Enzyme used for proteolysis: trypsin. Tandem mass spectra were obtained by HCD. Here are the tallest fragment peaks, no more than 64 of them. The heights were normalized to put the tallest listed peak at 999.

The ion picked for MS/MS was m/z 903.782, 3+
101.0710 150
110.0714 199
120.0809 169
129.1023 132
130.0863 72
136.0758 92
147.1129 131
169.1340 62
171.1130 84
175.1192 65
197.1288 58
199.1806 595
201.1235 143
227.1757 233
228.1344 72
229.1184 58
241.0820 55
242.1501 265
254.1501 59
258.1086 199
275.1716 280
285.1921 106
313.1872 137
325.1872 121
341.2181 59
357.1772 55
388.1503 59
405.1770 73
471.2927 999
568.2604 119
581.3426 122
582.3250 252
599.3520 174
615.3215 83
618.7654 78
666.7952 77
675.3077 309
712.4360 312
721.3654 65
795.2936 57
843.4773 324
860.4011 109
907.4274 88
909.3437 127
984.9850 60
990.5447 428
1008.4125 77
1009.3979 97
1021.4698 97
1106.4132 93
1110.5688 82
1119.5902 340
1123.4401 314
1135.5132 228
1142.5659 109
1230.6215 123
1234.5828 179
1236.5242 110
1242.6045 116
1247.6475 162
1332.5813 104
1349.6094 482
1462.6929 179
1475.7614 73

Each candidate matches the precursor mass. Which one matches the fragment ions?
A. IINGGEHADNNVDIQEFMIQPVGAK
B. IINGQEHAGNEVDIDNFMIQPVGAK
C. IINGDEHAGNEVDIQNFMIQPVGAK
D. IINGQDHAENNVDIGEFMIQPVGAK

IINGGEHADNNVDIQEFMIQPVGAK, labeled A.

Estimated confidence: 99%
Explained peaks: 101.0710 [immonium Q], 110.0714 [immonium H], 120.0809 [immonium F], 129.1023 [y1-H2O], 130.0863 [y1-NH3], 147.1129 [y1], 169.1340 [int(PV-CO)], 197.1288 [int(PV)], 199.1806 [a2], 201.1235 [y2-NH3], 227.1757 [b2], 228.1344 [int(IN)], 229.1184 [int(DI)], 242.1501 [int(IQ)], 254.1501 [int(PVG)], 258.1086 [int(QE)], 275.1716 [y3], 325.1872 [int(QPV)], 341.2181 [b3], 357.1772 [int(DIQ)], 405.1770 [int(QEF)], 471.2927 [y5], 568.2604 [b11²⁺], 582.3250 [y6-NH3], 599.3520 [y6], 615.3215 [y11-H2O²⁺], 666.7952 [b13-NH3²⁺], 675.3077 [b13²⁺], 712.4360 [y7], 721.3654 [b7], 843.4773 [y8], 860.4011 [b16²⁺], 907.4274 [b9], 990.5447 [y9], 1021.4698 [b10], 1119.5902 [y10], 1135.5132 [b11], 1230.6215 [y11-NH3], 1234.5828 [b12], 1247.6475 [y11], 1332.5813 [b13-NH3], 1349.6094 [b13], 1462.6929 [b14], 1475.7614 [y13]